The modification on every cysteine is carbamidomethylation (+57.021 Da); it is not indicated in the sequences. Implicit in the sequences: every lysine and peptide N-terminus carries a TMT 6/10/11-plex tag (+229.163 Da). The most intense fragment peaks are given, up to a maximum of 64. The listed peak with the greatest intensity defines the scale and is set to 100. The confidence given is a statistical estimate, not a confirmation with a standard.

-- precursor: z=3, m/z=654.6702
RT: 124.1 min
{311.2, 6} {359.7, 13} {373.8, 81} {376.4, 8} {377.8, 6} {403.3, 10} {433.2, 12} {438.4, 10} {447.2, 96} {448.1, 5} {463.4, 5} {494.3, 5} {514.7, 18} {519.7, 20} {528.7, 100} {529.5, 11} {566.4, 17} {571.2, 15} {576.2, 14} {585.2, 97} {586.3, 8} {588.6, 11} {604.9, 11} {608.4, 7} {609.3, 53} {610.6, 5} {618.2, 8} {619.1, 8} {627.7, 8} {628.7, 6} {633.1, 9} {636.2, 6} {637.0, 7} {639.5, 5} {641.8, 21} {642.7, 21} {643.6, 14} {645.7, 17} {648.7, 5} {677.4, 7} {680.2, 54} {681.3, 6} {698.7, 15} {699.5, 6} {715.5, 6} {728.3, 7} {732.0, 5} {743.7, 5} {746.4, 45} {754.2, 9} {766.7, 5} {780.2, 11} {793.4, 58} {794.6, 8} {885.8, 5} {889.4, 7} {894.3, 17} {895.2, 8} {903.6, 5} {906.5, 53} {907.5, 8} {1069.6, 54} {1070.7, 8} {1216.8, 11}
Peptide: TYDHFYLLNYLDR (firm, 99%)
Bonds covered: 10 of 12; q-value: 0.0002; From protein: Zinc finger protein (PAPYR_2714, A0ABQ8UU35); Protein positions: 295-307; Taxon: Paratrimastix pyriformis; Precursor neutral mass: 1960.989 Da
Assigned peaks:
y3 403.3
y4 566.4
y5 680.2
y6 793.4
y7 906.5
y8 1069.6
y9 1216.8
y10^2+ 677.4
b2 494.3
b3 609.3
b4 746.4
b4^2+ 373.8
b5^2+ 447.2
b6^2+ 528.7
b7^2+ 585.2
b8^2+ 641.8
b9^2+ 698.7
b10^2+ 780.2
b12^2+ 894.3
b7-H2O^2+ 576.2
b8-H2O^2+ 633.1
precursor-H2O^3+ 648.7
y5 iso1 681.3
y6 iso1 794.6
y7 iso1 907.5
y8 iso1 1070.7

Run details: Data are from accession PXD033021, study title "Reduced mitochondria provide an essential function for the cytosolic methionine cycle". The material is from Paratrimastix pyriformis. Recorded for this sample: material: cells; tmt channels: differential centrifugation subcellular fractions (LOPIT). Digestion of the proteins employed trypsin. The fragmentation method was CID, and the measurements were made on Orbitrap Fusion. Fragment masses are of low resolution, good to about 0.5 m/z.